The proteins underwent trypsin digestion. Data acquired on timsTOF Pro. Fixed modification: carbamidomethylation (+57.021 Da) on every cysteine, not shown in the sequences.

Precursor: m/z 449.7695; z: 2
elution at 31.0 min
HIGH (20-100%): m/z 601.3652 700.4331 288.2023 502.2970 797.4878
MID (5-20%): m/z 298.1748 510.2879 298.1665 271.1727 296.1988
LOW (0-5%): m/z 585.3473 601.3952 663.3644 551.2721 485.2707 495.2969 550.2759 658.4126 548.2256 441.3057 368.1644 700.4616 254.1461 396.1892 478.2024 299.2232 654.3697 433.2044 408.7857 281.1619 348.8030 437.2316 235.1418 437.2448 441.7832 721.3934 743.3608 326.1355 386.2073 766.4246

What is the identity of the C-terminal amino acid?
Arginine [R].

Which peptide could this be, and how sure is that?
TPVVVDLR (0.99)

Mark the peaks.
ion	m/z
y2	288.2023
y4	502.2970
y5	601.3652
y6	700.4331
y7	797.4878
b3	298.1748
y2-NH3	271.1727
y4-NH3	485.2707
int(PVV)	296.1988
int(PVVVD)	510.2879